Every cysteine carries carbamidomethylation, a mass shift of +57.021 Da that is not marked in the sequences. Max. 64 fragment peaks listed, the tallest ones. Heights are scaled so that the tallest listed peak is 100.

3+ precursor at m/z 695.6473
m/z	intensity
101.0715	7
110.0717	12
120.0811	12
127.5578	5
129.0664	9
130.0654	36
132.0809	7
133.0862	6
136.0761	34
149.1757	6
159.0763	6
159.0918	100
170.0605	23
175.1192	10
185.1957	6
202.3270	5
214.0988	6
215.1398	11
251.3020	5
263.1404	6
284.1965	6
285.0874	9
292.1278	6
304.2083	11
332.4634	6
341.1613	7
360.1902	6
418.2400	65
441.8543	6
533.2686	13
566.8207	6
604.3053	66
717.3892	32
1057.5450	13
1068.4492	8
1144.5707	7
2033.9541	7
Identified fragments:
m/z 159.09: imm(W)
m/z 604.31: y6
m/z 418.24: y4
m/z 717.39: y7
m/z 1057.55: y10
m/z 533.27: y5
m/z 110.07: imm(H)
m/z 175.12: y1
m/z 1144.57: y11
m/z 341.16: PGW internal
Best match: WDGGLDHCSPGWLADGSVR [fairly confident, 90%]
Formula: C90H129N27O29S
Theoretical neutral mass: 2083.9170 Da
Matched intensity: 55%
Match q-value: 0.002
Protein: Brevican core protein (BCAN, Q96GW7)
Organism: Homo sapiens
Neutral mass: 2083.920 Da
Peptide ends: one end was not made by the enzyme
Order not fixed by the main ion series: W1-C8, P10-W12, G16-V18

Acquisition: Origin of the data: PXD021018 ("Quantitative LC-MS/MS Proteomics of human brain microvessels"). The origin of the sample is Homo sapiens. Recorded for this sample: material: brain microvessels; extract: tryptic peptides (FASP). Digestion was done with trypsin. MS/MS on Q Exactive HF, fragmentation by HCD.